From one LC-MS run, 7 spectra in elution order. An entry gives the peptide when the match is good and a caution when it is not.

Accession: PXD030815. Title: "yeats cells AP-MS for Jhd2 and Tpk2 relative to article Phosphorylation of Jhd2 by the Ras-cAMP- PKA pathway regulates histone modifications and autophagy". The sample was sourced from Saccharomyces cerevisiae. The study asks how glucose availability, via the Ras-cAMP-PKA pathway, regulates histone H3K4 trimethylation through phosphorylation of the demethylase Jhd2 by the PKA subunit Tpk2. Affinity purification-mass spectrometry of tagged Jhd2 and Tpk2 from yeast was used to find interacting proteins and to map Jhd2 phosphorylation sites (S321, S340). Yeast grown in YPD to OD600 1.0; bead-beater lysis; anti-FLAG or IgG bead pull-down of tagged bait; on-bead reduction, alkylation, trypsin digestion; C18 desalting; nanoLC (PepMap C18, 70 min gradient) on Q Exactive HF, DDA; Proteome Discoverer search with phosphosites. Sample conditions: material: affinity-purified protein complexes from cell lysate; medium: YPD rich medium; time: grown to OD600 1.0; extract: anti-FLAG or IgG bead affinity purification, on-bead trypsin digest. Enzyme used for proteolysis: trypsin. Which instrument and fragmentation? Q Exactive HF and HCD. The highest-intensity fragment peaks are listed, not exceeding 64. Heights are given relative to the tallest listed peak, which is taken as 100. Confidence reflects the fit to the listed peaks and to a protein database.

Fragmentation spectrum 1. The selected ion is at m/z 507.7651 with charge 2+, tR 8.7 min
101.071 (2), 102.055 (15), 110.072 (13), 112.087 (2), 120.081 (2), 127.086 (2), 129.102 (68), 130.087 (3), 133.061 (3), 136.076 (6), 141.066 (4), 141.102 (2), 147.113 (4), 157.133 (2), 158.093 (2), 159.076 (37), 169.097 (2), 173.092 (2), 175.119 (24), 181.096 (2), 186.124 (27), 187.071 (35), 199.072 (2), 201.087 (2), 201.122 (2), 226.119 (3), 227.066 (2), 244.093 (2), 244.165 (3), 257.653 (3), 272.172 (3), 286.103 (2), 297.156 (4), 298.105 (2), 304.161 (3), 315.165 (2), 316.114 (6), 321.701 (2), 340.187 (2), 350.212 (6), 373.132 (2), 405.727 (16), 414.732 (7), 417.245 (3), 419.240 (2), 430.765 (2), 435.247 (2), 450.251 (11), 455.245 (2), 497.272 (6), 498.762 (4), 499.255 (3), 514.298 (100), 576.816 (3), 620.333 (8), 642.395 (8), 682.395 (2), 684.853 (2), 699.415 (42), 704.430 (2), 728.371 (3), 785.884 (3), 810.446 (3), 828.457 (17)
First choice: DAEGKPLER - 0.99
Chemical formula: C42H71N13O16; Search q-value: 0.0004; Protein match: Elongation factor 2 (EFT1, P32324); Termini: one end was not made by the enzyme
Peak assignments:
101.071 2 ?
102.055 15 imm E
110.072 13 ?
112.087 2 imm R-NH3
120.081 2 ?
127.086 2 ?
129.102 68 ?
130.087 3 ?
133.061 3 ?
136.076 6 ?
141.066 4 ?
141.102 2 ?
147.113 4 ?
157.133 2 ?
158.093 2 y1-NH3+
159.076 37 a2+
169.097 2 ?
173.092 2 int AE-CO
175.119 24 y1+
181.096 2 ?
186.124 27 int GK
187.071 35 b2+
199.072 2 ?
201.087 2 int AE
201.122 2 ?
226.119 3 ?
227.066 2 ?
244.093 2 ?
244.165 3 ?
257.653 3 y4++
272.172 3 ?
286.103 2 ?
297.156 4 int EGK-H2O
298.105 2 b3-H2O+
304.161 3 y2+
315.165 2 int EGK
316.114 6 b3+
321.701 2 y5++
340.187 2 int PLE
350.212 6 y6++
373.132 2 b4+
405.727 16 y7-H2O++
414.732 7 y7++
417.245 3 y3+
419.240 2 ?
430.765 2 ?
435.247 2 ?
450.251 11 y8++
455.245 2 ?
497.272 6 y4-NH3+
498.762 4 precursor-H2O++
499.255 3 precursor-NH3++
514.298 100 y4+
576.816 3 ?
620.333 8 ?
642.395 8 y5+
682.395 2 y6-NH3+
684.853 2 ?
699.415 42 y6+
704.430 2 ?
728.371 3 ?
785.884 3 ?
810.446 3 y7-H2O+
828.457 17 y7+

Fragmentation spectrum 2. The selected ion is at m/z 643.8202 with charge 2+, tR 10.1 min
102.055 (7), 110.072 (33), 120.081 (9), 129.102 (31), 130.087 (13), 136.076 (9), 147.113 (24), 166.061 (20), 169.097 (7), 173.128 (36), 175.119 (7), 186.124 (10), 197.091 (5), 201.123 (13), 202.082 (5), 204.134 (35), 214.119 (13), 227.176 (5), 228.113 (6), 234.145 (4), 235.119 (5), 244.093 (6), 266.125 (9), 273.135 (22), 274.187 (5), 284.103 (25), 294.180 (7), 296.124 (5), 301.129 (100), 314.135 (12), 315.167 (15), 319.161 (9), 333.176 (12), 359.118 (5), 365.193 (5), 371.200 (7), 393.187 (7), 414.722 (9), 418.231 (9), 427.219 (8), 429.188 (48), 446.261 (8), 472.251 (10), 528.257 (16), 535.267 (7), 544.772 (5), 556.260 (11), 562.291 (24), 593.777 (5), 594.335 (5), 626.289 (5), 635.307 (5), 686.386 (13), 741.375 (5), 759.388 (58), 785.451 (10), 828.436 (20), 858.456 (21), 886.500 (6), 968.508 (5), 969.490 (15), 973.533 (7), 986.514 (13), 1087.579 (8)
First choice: YHQVPSEIEGK - 0.99
Chemical formula: C57H87N15O19; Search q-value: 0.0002; Termini: one end was not made by the enzyme
Peak assignments:
102.055 7 imm E
110.072 33 imm H
120.081 9 ?
129.102 31 y1-H2O+
130.087 13 y1-NH3+
136.076 9 imm Y
147.113 24 y1+
166.061 20 ?
169.097 7 ?
173.128 36 ?
175.119 7 ?
186.124 10 y2-H2O+
197.091 5 ?
201.123 13 ?
202.082 5 ?
204.134 35 y2+
214.119 13 ?
227.176 5 ?
228.113 6 ?
234.145 4 ?
235.119 5 ?
244.093 6 ?
266.125 9 int HQ
273.135 22 a2+
274.187 5 ?
284.103 25 ?
294.180 7 ?
296.124 5 int PSE-H2O
301.129 100 b2+
314.135 12 int PSE
315.167 15 y3-H2O+
319.161 9 ?
333.176 12 y3+
359.118 5 ?
365.193 5 int HQV
371.200 7 ?
393.187 7 ?
414.722 9 ?
418.231 9 ?
427.219 8 int PSEI
429.188 48 b3+
446.261 8 y4+
472.251 10 ?
528.257 16 b4+
535.267 7 ?
544.772 5 ?
556.260 11 int PSEIE
562.291 24 y10++
593.777 5 ?
594.335 5 ?
626.289 5 ?
635.307 5 precursor-NH3++
686.386 13 ?
741.375 5 y7-H2O+
759.388 58 y7+
785.451 10 ?
828.436 20 ?
858.456 21 y8+
886.500 6 ?
968.508 5 y9-H2O+
969.490 15 y9-NH3+
973.533 7 ?
986.514 13 y9+
1087.579 8 ?

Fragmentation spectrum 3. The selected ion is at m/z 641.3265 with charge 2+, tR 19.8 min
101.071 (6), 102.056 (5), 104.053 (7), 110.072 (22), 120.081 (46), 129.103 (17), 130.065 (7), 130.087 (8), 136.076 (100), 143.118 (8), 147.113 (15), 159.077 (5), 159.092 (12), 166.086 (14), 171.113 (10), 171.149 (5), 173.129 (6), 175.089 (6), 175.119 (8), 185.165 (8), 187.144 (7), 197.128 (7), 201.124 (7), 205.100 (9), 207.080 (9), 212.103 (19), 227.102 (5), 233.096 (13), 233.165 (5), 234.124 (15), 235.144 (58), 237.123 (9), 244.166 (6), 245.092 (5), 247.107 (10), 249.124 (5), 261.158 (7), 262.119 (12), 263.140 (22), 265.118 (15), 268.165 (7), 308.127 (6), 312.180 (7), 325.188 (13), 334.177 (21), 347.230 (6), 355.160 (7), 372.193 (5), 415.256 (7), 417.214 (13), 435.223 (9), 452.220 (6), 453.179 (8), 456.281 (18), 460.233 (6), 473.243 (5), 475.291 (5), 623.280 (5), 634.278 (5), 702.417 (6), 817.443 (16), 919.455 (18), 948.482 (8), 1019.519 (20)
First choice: YVAMN(deam)NIQSIK - 0.95; or YVAMNN(deam)IQSIK - 0.05
These differ only in where the modification sits.
Chemical formula: C56H92N14O18S; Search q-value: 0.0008; Protein match: Histidine--tRNA ligase, mitochondrial (HTS1, P07263)
Peak assignments (first sequence):
101.071 6 imm Q
102.056 5 ?
104.053 7 imm M
110.072 22 ?
120.081 46 ?
129.103 17 y1-H2O+
130.065 7 ?
130.087 8 y1-NH3+
136.076 100 imm Y
143.118 8 ?
147.113 15 y1+
159.077 5 ?
159.092 12 ?
166.086 14 ?
171.113 10 ?
171.149 5 ?
173.129 6 ?
175.089 6 ?
175.119 8 ?
185.165 8 ?
187.144 7 ?
197.128 7 ?
201.124 7 ?
205.100 9 ?
207.080 9 ?
212.103 19 ?
227.102 5 ?
233.096 13 ?
233.165 5 ?
234.124 15 ?
235.144 58 a2+
237.123 9 ?
244.166 6 ?
245.092 5 ?
247.107 10 ?
249.124 5 ?
261.158 7 ?
262.119 12 ?
263.140 22 b2+
265.118 15 ?
268.165 7 ?
308.127 6 ?
312.180 7 ?
325.188 13 ?
334.177 21 b3+
347.230 6 y3+
355.160 7 ?
372.193 5 ?
415.256 7 ?
417.214 13 ?
435.223 9 ?
452.220 6 ?
453.179 8 ?
456.281 18 ?
460.233 6 ?
473.243 5 ?
475.291 5 y4+
623.280 5 ?
634.278 5 ?
702.417 6 y6+
817.443 16 y7+
919.455 18 ?
948.482 8 y8+
1019.519 20 y9+

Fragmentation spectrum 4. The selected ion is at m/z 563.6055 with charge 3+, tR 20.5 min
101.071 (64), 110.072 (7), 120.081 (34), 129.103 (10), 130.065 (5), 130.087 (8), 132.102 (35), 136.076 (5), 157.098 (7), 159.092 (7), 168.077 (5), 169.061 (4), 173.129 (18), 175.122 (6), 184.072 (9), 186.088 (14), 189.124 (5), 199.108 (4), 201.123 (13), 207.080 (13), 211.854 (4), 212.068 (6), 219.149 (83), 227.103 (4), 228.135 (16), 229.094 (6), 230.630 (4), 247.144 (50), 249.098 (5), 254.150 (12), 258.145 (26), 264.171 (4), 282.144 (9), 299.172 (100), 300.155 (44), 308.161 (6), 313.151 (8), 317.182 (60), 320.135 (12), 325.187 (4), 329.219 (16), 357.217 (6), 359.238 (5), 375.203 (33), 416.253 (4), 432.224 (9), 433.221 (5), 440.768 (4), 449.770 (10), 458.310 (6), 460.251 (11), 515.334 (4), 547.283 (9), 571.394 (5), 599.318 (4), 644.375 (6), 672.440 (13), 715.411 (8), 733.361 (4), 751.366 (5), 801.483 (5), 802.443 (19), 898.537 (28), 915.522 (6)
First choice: TTGPVHDFTWSPTSR - 0.40
Peak assignments:
101.071 64 ?
110.072 7 imm H
120.081 34 imm F
129.103 10 ?
130.065 5 ?
130.087 8 ?
132.102 35 ?
136.076 5 ?
157.098 7 ?
159.092 7 imm W
168.077 5 ?
169.061 4 ?
173.129 18 ?
175.122 6 y1+
184.072 9 ?
186.088 14 ?
189.124 5 ?
199.108 4 ?
201.123 13 ?
207.080 13 ?
211.854 4 ?
212.068 6 ?
219.149 83 ?
227.103 4 ?
228.135 16 ?
229.094 6 ?
230.630 4 y4++
247.144 50 ?
249.098 5 ?
254.150 12 ?
258.145 26 ?
264.171 4 ?
282.144 9 ?
299.172 100 ?
300.155 44 ?
308.161 6 ?
313.151 8 ?
317.182 60 ?
320.135 12 ?
325.187 4 ?
329.219 16 ?
357.217 6 ?
359.238 5 ?
375.203 33 ?
416.253 4 ?
432.224 9 ?
433.221 5 ?
440.768 4 ?
449.770 10 ?
458.310 6 ?
460.251 11 y4+
515.334 4 ?
547.283 9 y5+
571.394 5 ?
599.318 4 ?
644.375 6 ?
672.440 13 ?
715.411 8 ?
733.361 4 y6+
751.366 5 ?
801.483 5 ?
802.443 19 ?
898.537 28 ?
915.522 6 ?

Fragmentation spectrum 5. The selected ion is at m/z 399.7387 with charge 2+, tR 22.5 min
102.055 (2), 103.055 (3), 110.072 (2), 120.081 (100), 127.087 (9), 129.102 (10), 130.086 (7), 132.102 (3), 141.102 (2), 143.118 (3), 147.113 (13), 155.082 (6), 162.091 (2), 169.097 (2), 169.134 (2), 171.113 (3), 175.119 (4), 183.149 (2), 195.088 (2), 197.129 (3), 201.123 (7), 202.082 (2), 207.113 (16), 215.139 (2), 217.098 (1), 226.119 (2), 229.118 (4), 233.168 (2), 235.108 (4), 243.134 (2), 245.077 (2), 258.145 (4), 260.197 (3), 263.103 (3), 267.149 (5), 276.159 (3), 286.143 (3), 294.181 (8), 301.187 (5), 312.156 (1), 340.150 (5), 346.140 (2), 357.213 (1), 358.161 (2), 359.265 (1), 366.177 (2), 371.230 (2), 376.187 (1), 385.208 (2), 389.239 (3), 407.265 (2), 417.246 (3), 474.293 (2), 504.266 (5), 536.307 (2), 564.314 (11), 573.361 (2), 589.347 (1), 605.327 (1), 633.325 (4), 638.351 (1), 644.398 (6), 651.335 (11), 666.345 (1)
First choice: GPAVDVLK - 0.99
Chemical formula: C36H63N9O11; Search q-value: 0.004; Protein match: cAMP-dependent protein kinase regulatory subunit (BCY1, P07278); Termini: one end was not made by the enzyme
Peak assignments:
102.055 2 ?
103.055 3 ?
110.072 2 ?
120.081 100 ?
127.087 9 a2+
129.102 10 y1-H2O+
130.086 7 y1-NH3+
132.102 3 ?
141.102 2 ?
143.118 3 ?
147.113 13 y1+
155.082 6 b2+
162.091 2 ?
169.097 2 ?
169.134 2 ?
171.113 3 ?
175.119 4 ?
183.149 2 ?
195.088 2 ?
197.129 3 ?
201.123 7 ?
202.082 2 ?
207.113 16 ?
215.139 2 ?
217.098 1 ?
226.119 2 b3+
229.118 4 ?
233.168 2 ?
235.108 4 ?
243.134 2 ?
245.077 2 ?
258.145 4 ?
260.197 3 y2+
263.103 3 ?
267.149 5 ?
276.159 3 ?
286.143 3 ?
294.181 8 ?
301.187 5 ?
312.156 1 ?
340.150 5 ?
346.140 2 ?
357.213 1 ?
358.161 2 ?
359.265 1 y3+
366.177 2 ?
371.230 2 y7++
376.187 1 ?
385.208 2 ?
389.239 3 ?
407.265 2 ?
417.246 3 ?
474.293 2 y4+
504.266 5 ?
536.307 2 ?
564.314 11 ?
573.361 2 y5+
589.347 1 ?
605.327 1 ?
633.325 4 ?
638.351 1 ?
644.398 6 y6+
651.335 11 ?
666.345 1 ?

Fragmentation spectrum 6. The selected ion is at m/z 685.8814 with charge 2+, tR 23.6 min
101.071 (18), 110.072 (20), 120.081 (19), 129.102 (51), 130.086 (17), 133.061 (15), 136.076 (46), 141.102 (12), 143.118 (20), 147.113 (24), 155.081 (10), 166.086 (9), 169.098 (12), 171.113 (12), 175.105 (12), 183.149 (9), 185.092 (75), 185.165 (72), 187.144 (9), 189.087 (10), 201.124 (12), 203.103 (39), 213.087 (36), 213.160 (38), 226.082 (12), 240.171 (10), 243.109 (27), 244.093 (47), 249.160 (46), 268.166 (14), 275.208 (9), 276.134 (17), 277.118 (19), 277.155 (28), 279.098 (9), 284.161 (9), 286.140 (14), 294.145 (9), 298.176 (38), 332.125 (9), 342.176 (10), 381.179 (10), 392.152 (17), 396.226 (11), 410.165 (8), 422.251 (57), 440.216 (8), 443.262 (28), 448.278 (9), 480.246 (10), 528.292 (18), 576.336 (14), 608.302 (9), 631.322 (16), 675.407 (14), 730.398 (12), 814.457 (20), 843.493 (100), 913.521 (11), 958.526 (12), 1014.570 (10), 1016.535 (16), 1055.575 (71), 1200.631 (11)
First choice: TTIPDPAVQSITK - 0.99
Chemical formula: C60H103N15O21; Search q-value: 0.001; Protein match: Isocitrate dehydrogenase [NAD] subunit 2, mitochondrial (IDH2, P28241); Termini: one end was not made by the enzyme
Peak assignments:
101.071 18 imm Q
110.072 20 ?
120.081 19 ?
129.102 51 y1-H2O+
130.086 17 y1-NH3+
133.061 15 ?
136.076 46 ?
141.102 12 ?
143.118 20 ?
147.113 24 y1+
155.081 10 ?
166.086 9 ?
169.098 12 ?
171.113 12 ?
175.105 12 ?
183.149 9 ?
185.092 75 b2-H2O+
185.165 72 ?
187.144 9 ?
189.087 10 ?
201.124 12 ?
203.103 39 b2+
213.087 36 ?
213.160 38 ?
226.082 12 ?
240.171 10 ?
243.109 27 ?
244.093 47 ?
249.160 46 ?
268.166 14 int PAV
275.208 9 ?
276.134 17 ?
277.118 19 ?
277.155 28 ?
279.098 9 ?
284.161 9 ?
286.140 14 ?
294.145 9 ?
298.176 38 b3-H2O+
332.125 9 ?
342.176 10 ?
381.179 10 int PDPA
392.152 17 ?
396.226 11 int PAVQ
410.165 8 ?
422.251 57 y8++
440.216 8 ?
443.262 28 ?
448.278 9 y4+
480.246 10 int PDPAV
528.292 18 y10++
576.336 14 y5+
608.302 9 int PDPAVQ
631.322 16 ?
675.407 14 y6+
730.398 12 ?
814.457 20 ?
843.493 100 y8+
913.521 11 ?
958.526 12 y9+
1014.570 10 ?
1016.535 16 ?
1055.575 71 y10+
1200.631 11 ?

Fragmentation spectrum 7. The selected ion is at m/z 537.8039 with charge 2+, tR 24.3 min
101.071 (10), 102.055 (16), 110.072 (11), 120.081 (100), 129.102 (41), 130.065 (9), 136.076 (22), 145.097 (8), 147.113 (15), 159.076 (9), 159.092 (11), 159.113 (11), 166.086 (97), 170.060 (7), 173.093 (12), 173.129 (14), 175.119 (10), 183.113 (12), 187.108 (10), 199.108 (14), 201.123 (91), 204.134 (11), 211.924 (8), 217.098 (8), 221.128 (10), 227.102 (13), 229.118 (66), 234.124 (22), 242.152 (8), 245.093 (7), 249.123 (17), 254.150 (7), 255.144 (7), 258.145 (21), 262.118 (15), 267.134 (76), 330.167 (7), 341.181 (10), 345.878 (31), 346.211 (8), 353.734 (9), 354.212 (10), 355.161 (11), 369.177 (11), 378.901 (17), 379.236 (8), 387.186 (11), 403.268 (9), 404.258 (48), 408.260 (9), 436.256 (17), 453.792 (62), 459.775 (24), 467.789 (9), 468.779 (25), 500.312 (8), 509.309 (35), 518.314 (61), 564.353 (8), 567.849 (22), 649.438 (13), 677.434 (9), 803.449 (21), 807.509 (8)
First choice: ATVSVEEVLK - 0.40
Peak assignments:
101.071 10 ?
102.055 16 imm E
110.072 11 ?
120.081 100 ?
129.102 41 y1-H2O+
130.065 9 ?
136.076 22 ?
145.097 8 a2+
147.113 15 y1+
159.076 9 ?
159.092 11 ?
159.113 11 ?
166.086 97 ?
170.060 7 ?
173.093 12 b2+
173.129 14 ?
175.119 10 ?
183.113 12 ?
187.108 10 ?
199.108 14 ?
201.123 91 ?
204.134 11 ?
211.924 8 ?
217.098 8 ?
221.128 10 ?
227.102 13 ?
229.118 66 ?
234.124 22 ?
242.152 8 ?
245.093 7 ?
249.123 17 ?
254.150 7 b3-H2O+
255.144 7 ?
258.145 21 ?
262.118 15 ?
267.134 76 ?
330.167 7 ?
341.181 10 b4-H2O+
345.878 31 ?
346.211 8 ?
353.734 9 ?
354.212 10 ?
355.161 11 ?
369.177 11 ?
378.901 17 ?
379.236 8 ?
387.186 11 ?
403.268 9 ?
404.258 48 ?
408.260 9 ?
436.256 17 ?
453.792 62 ?
459.775 24 ?
467.789 9 ?
468.779 25 ?
500.312 8 ?
509.309 35 ?
518.314 61 ?
564.353 8 ?
567.849 22 ?
649.438 13 ?
677.434 9 ?
803.449 21 y7+
807.509 8 ?